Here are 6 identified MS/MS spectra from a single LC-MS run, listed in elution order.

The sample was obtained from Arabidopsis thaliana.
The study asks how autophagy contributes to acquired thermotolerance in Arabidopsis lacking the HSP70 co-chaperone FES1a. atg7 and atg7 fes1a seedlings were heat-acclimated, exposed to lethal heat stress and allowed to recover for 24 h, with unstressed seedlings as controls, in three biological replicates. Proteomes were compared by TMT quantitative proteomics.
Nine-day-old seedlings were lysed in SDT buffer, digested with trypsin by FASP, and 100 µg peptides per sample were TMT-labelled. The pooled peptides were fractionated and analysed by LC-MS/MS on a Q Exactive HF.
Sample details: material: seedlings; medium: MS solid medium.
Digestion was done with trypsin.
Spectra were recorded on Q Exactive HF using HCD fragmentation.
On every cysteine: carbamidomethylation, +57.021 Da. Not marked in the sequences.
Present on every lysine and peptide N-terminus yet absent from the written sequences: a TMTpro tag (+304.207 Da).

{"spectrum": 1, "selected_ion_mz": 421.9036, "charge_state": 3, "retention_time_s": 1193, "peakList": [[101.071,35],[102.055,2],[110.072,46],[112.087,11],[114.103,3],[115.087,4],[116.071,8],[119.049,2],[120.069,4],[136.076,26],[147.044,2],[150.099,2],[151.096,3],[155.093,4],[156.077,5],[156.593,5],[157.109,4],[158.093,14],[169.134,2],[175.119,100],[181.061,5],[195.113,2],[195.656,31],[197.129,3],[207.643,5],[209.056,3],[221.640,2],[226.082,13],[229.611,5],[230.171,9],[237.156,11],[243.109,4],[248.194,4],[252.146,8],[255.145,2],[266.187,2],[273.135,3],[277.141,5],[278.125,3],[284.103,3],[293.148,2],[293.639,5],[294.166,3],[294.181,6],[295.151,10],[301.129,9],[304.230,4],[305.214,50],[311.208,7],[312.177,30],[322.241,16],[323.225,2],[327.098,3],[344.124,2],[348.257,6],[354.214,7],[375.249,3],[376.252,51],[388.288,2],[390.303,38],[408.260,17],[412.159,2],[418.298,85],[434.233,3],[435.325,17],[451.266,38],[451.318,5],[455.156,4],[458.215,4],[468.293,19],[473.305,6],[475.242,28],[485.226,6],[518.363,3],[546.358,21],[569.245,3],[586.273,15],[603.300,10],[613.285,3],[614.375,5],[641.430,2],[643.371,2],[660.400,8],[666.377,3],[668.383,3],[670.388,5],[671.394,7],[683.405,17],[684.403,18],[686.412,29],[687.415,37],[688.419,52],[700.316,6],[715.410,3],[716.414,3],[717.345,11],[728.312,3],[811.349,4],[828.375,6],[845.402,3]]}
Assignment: IQNQYHR picked at isotope +1 (99%)
Calculated monoisotopic mass: 1261.6852 Da | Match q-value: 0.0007
Peaks accounted for: 175.119: y1 | 312.177: y2 | 156.593: y2^2 | 475.242: y3 | 603.300: y4 | 717.345: y5 | 845.402: y6 | 418.298: b1 | 546.358: b2 | 660.400: b3 | 157.109: y1-H2O | 158.093: y1-NH3 | 294.166: y2-H2O | 295.151: y2-NH3 | 458.215: y3-NH3 | 229.611: y3-NH3^2 | 586.273: y4-NH3 | 293.639: y4-NH3^2 | 700.316: y5-NH3 | 828.375: y6-NH3 | 643.371: b3-NH3 | 390.303: a1 | 518.363: a2 | 243.109: internal-QN | 273.135: internal-YH-CO | 301.129: internal-YH | 101.071: Q immonium | 110.072: H immonium | 112.087: R-NH3 immonium | 136.076: Y immonium | 305.214: intact tag

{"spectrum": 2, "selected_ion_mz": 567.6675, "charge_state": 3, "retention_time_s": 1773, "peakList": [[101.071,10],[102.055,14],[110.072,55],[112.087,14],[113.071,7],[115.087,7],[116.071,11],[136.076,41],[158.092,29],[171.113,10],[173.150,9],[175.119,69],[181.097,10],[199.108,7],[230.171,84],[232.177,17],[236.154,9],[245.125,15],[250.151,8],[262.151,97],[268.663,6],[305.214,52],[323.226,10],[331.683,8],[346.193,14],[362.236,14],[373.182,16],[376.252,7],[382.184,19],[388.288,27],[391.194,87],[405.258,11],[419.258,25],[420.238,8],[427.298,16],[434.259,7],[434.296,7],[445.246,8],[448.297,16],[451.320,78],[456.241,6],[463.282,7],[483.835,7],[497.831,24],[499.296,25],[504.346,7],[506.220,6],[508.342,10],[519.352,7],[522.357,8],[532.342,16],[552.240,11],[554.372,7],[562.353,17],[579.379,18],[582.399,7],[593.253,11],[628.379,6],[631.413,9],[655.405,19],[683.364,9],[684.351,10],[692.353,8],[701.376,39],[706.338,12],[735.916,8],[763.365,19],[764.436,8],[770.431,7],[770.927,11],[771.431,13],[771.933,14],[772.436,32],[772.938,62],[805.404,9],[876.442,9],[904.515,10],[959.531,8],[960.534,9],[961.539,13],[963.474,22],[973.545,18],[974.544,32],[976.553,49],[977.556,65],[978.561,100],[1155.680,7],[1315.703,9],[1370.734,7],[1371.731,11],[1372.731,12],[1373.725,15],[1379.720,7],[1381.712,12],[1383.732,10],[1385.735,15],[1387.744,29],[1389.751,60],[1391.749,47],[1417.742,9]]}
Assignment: KSAVISDESR picked at isotope +1 (99%)
Calculated monoisotopic mass: 1698.9761 Da | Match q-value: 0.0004
Peaks accounted for: 175.119: y1 | 262.151: y2 | 391.194: y3 | 506.220: y4 | 593.253: y5 | 706.338: y6 | 805.404: y7 | 876.442: y8 | 963.474: y9 | 448.297: b3^2 | 497.831: b4^2 | 554.372: b5^2 | 655.405: b7^2 | 158.092: y1-NH3 | 245.125: y2-NH3 | 373.182: y3-H2O | 102.055: E immonium | 112.087: R-NH3 immonium | 305.214: intact tag

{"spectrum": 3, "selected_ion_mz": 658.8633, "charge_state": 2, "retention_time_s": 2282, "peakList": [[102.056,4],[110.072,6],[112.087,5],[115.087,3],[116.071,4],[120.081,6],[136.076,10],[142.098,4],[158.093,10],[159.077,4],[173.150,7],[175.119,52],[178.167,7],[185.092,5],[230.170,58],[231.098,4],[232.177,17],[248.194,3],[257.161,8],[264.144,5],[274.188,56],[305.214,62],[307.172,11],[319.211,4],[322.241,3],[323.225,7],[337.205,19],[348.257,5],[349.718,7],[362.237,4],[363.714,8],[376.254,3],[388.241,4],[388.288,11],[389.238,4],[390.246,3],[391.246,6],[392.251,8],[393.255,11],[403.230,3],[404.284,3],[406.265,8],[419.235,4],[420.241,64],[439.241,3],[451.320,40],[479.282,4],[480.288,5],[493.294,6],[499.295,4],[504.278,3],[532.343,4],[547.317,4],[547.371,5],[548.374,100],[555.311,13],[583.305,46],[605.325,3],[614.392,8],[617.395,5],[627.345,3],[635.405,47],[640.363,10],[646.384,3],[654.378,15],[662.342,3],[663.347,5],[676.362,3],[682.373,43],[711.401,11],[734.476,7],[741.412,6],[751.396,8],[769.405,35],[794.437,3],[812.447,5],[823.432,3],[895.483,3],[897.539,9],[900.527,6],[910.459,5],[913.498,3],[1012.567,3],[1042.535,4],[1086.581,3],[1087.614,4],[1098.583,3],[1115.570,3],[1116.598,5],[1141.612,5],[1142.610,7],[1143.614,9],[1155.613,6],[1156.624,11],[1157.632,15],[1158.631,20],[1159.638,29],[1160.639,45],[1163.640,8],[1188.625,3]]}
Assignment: TSFATTEVR picked at isotope +1 (99%)
Calculated monoisotopic mass: 1314.7104 Da | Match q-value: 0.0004
Peaks accounted for: 175.119: y1 | 274.188: y2 | 403.230: y3 | 504.278: y4 | 605.325: y5 | 676.362: y6 | 823.432: y7 | 910.459: y8 | 406.265: b1 | 493.294: b2 | 640.363: b3 | 711.401: b4 | 812.447: b5 | 913.498: b6 | 1042.535: b7 | 1141.612: b8 | 158.093: y1-NH3 | 257.161: y2-NH3 | 794.437: b5-H2O | 895.483: b6-H2O | 102.056: E immonium | 112.087: R-NH3 immonium | 120.081: F immonium | 305.214: intact tag | 1142.610: b8 M+1 | 1143.614: b8 M+2

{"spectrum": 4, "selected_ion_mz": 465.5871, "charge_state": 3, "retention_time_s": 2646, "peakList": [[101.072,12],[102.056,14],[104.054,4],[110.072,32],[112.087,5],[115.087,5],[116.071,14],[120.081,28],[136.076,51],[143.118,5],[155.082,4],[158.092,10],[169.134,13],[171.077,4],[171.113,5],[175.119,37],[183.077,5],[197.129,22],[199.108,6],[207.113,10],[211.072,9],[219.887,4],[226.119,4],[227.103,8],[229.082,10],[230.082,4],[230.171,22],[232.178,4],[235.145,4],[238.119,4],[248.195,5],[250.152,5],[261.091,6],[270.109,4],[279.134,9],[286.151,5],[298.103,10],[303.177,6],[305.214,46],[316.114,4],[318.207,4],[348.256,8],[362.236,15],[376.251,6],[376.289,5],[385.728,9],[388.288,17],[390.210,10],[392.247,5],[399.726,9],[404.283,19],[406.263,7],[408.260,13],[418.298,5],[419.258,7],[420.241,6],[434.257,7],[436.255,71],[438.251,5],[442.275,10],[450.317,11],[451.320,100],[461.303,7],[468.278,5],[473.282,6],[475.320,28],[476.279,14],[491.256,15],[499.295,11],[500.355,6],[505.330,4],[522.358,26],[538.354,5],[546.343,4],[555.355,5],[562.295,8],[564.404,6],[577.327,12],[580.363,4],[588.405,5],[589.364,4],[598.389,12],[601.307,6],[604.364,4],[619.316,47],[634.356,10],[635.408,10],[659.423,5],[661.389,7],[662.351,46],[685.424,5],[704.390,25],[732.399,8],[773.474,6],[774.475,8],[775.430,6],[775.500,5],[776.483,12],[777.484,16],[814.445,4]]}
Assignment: MPEIGATSQR picked at isotope +1 (99%)
Calculated monoisotopic mass: 1392.7356 Da | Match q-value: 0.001
Peaks accounted for: 175.119: y1 | 303.177: y2 | 390.210: y3 | 491.256: y4 | 562.295: y5 | 619.316: y6 | 732.399: y7 | 436.255: b1 | 662.351: b3 | 775.430: b4 | 158.092: y1-NH3 | 286.151: y2-NH3 | 601.307: y6-H2O | 814.445: b5-H2O | 408.260: a1 | 634.356: a3 | 101.072: Q immonium | 102.056: E immonium | 104.054: M immonium | 112.087: R-NH3 immonium | 305.214: intact tag

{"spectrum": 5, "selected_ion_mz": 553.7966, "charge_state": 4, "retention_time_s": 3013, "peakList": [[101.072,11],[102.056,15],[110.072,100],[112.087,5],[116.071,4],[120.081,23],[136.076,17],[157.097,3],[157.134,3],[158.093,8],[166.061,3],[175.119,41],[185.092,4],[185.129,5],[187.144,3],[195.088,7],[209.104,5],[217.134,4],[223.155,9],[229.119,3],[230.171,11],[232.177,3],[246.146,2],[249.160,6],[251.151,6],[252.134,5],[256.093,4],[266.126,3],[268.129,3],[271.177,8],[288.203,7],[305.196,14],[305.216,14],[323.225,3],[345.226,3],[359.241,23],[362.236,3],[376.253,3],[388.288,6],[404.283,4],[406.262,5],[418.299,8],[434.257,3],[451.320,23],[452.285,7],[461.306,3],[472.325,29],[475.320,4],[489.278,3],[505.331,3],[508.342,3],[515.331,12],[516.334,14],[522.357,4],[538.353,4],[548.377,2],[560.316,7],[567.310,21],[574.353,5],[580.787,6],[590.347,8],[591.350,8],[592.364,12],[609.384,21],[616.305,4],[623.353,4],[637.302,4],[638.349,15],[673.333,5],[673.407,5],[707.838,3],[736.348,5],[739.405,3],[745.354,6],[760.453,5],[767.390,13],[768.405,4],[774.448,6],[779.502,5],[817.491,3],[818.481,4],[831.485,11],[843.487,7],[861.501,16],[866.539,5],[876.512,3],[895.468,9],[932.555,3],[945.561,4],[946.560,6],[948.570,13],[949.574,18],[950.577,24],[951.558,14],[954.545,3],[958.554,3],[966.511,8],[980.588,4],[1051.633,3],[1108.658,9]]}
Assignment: FDAEQAHGANSGIHIALR picked at isotope +1 (99%)
Calculated monoisotopic mass: 2210.1517 Da | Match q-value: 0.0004
Peaks accounted for: 175.119: y1 | 288.203: y2 | 359.241: y3 | 472.325: y4 | 609.384: y5 | 305.196: y5^2 | 452.285: b1 | 567.310: b2 | 638.349: b3 | 767.390: b4 | 580.787: b8^2 | 616.305: b9^2 | 673.333: b10^2 | 745.354: b12^2 | 158.093: y1-NH3 | 271.177: y2-NH3 | 707.838: b11-H2O^2 | 736.348: b12-H2O^2 | 157.134: internal-IA-CO | 185.129: internal-IA | 195.088: internal-HG | 209.104: internal-AH | 223.155: internal-IH-CO | 251.151: internal-IH | 266.126: internal-AHG | 101.072: Q immonium | 102.056: E immonium | 110.072: H immonium | 112.087: R-NH3 immonium | 120.081: F immonium | 305.216: intact tag

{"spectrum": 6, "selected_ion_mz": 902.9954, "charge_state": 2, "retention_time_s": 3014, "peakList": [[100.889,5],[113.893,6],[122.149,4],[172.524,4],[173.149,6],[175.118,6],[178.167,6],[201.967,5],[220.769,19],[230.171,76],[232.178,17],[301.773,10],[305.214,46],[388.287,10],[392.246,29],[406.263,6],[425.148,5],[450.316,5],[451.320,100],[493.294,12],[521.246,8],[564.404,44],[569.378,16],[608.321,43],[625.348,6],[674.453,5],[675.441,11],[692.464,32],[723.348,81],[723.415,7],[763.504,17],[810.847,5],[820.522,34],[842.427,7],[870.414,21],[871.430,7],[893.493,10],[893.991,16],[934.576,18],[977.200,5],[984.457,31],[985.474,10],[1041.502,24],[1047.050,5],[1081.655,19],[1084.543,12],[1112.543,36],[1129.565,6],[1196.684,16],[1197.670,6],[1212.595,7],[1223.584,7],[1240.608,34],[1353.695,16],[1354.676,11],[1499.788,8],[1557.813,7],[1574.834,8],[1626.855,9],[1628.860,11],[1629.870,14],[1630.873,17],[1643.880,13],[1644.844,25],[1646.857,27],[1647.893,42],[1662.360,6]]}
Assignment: STDDFNGAQLK picked at isotope +1 (99%)
Calculated monoisotopic mass: 1802.9660 Da | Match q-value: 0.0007
Peaks accounted for: 451.320: y1 | 564.404: y2 | 692.464: y3 | 763.504: y4 | 820.522: y5 | 392.246: b1 | 493.294: b2 | 608.321: b3 | 723.348: b4 | 870.414: b5 | 984.457: b6 | 674.453: y3-H2O | 675.441: y3-NH3 | 842.427: a5 | 893.493: prec-H2O^2 | 305.214: intact tag | 893.991: prec-H2O^2 M+1